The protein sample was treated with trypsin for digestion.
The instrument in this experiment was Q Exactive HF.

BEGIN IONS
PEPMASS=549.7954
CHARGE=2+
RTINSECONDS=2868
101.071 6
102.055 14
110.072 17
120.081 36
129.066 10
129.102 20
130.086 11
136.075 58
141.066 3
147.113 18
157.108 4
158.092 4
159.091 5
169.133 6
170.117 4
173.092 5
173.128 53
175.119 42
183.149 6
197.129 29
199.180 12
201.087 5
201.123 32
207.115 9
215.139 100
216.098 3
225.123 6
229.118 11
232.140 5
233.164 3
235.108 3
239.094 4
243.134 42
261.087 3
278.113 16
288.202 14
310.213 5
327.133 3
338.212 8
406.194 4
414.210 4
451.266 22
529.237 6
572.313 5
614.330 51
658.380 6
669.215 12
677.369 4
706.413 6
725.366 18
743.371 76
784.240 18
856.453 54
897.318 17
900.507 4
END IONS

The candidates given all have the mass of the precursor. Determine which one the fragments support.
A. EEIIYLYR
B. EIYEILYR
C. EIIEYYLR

C
b and y ion matches: 3 for A, 5 for B and 7 for C.

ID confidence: near certain
Fragment annotation:
- 102.055: a1
- 136.075: immonium Y
- 157.108: y1-H2O
- 158.092: y1-NH3
- 175.119: y1
- 215.139: a2
- 225.123: b2-H2O
- 243.134: b2
- 288.202: y2
- 327.133: int. YY
- 451.266: y3
- 614.330: y4
- 725.366: y5-H2O
- 743.371: y5
- 856.453: y6